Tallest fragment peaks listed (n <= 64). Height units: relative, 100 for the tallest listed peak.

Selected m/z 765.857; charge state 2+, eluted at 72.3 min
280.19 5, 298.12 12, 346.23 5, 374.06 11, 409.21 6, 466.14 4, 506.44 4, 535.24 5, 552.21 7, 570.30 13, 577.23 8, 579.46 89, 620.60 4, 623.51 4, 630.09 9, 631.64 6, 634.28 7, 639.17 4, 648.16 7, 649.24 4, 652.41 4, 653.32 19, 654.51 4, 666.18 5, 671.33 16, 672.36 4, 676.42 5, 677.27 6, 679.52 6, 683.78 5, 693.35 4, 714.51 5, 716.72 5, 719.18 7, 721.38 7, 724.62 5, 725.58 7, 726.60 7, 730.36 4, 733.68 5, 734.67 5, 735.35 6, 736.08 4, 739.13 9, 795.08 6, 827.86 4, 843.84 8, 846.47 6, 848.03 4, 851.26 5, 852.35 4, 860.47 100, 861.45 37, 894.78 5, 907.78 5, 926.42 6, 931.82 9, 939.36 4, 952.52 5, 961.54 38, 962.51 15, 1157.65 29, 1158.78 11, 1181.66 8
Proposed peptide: (+42.01)-DDTPVTPGEARPAY (confidence 55%); or other (confidence 45%)
Peak identities: 506.44 = y4, 577.23 = y5, 860.47 = y8, 961.54 = y9, 1157.65 = y11, 579.46 = y11²⁺, 630.09 = y12²⁺, 374.06 = b3, 570.30 = b5, 671.33 = b6, 1181.66 = b11, 552.21 = b5-H2O, 653.32 = b6-H2O, 346.23 = a3, 926.42 = a9, 654.51 = b6-H2O+i, 672.36 = b6+i, 861.45 = y8+i, 962.51 = y9+i, 1158.78 = y11+i

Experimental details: Derived from Schizosaccharomyces pombe OY26. The protein sample was treated with Asp-N for digestion. Precursors were fragmented using CID; instrument: LTQ Orbitrap Elite. Fragments were measured at unit resolution, so match them within 0.5 m/z.